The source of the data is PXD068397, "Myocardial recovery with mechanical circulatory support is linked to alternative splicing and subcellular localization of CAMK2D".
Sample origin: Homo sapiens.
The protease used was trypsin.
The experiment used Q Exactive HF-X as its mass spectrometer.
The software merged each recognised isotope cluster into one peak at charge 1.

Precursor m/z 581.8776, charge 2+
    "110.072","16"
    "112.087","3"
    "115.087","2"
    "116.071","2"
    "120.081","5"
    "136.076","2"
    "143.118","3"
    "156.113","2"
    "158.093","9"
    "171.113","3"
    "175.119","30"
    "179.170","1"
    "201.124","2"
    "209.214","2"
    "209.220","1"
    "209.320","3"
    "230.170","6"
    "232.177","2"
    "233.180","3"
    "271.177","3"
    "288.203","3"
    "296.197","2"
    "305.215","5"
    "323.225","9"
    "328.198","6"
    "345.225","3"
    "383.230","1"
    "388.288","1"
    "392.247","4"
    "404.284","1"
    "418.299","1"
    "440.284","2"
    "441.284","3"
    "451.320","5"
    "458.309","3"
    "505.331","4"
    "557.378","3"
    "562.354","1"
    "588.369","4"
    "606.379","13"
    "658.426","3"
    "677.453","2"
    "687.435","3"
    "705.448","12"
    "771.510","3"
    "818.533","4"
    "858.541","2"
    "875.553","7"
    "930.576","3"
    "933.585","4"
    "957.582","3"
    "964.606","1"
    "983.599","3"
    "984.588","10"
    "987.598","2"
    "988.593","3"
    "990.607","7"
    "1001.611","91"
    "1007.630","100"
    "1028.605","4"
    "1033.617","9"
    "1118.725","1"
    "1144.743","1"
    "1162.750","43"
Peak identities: 175.119 y1 +R; 288.203 y2 +L; 345.225 y3 +G; 458.309 y4 +L; 557.378 y5 +V; 658.426 y6 +T; 771.510 y7 +L; 392.247 b1 +(tmtpro)-S; 505.331 b2 +L; 606.379 b3 +T; 705.448 b4 +V; 818.533 b5 +L; 875.553 b6 +G; 158.093 y1-NH3; 271.177 y2-NH3; 328.198 y3-NH3; 441.284 y4-NH3; 588.369 b3-H2O; 687.435 b4-H2O; 677.453 a4; 1162.750 parent; 112.087 imm. R-NH3; 305.215 intact tag
Leading candidate: (tmtpro)-SLTVLGLR, 99%
Modified residues: a TMTpro tag on the N-terminus
Calculated mass: 1161.7406 Da
Error: +0.0 ppm
Matched intensity: 35%
Bonds covered: 7 of 7
Measured neutral mass: 1161.741 Da